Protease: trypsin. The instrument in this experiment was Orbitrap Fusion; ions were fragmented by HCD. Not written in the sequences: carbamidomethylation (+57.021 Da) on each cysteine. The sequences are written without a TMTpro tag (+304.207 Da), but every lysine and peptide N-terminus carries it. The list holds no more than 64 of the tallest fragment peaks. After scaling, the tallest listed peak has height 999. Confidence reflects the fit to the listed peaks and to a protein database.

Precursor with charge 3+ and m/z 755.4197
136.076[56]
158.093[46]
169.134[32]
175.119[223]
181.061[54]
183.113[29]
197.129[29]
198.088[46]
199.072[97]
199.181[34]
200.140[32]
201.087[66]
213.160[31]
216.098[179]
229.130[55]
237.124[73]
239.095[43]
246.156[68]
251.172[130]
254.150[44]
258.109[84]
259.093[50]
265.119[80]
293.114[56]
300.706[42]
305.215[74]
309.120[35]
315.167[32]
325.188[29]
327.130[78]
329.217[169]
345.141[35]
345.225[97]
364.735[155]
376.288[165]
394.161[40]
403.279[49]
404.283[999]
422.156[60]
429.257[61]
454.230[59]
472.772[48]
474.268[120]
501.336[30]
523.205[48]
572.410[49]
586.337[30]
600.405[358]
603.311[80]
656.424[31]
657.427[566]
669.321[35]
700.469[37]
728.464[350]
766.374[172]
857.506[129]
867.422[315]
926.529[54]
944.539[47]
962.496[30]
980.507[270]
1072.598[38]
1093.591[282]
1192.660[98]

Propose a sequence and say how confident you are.
VPVGAESQVLLTYEEVAR (prob. 99%)

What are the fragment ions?
ion	m/z
Y immonium	136.08
y1-NH3+	158.09
internal-PV-CO	169.13
y1+	175.12
internal-PV	197.13
internal-SQ-H2O	198.09
internal-AE	201.09
internal-VL	213.16
internal-SQ	216.10
y2-NH3+	229.13
internal-TY-CO	237.12
y2+	246.16
internal-PVG	254.15
internal-GAE	258.11
internal-EE	259.09
internal-TY	265.12
internal-YE	293.11
whole tag	305.22
internal-SQV	315.17
internal-PVGA	325.19
internal-ESQ-H2O	327.13
internal-ESQ	345.14
y3+	345.23
a1+	376.29
internal-TYE	394.16
b1+	404.28
internal-YEE	422.16
internal-PVGAE	454.23
y4+	474.27
b2+	501.34
internal-TYEE	523.21
a3+	572.41
b3+	600.41
y5+	603.31
b4+	657.43
a5+	700.47
b5+	728.46
y6+	766.37
b6+	857.51
y7+	867.42
b7-H2O+	926.53
b7+	944.54
y8-H2O+	962.50
y8+	980.51
b8+	1072.60
y9+	1093.59
y10+	1192.66